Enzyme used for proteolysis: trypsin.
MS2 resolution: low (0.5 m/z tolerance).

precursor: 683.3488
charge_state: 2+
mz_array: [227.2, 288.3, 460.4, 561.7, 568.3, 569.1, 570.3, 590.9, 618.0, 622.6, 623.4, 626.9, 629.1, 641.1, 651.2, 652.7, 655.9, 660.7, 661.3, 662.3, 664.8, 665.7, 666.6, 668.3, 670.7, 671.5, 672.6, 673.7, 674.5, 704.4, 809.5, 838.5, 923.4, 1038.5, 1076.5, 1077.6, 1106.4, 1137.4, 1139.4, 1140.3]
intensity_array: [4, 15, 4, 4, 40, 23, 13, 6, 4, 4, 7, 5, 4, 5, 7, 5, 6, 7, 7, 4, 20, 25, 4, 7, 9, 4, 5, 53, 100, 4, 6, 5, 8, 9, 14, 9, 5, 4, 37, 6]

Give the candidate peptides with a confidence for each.
ILTDNGEYAEIK, confident

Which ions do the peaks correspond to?
674.5 is prec-18^2+ | 1139.4 is y10 | 1038.5 is y9 | 923.4 is y8 | 623.4 is y5 | 809.5 is y7 | 1140.3 is y10 iso1 | 1106.4 is b10 | 626.9 is y11^2+ | 227.2 is b2 | 460.4 is y4

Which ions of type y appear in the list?
y4, y5, y7, y8, y9, y10 and y11.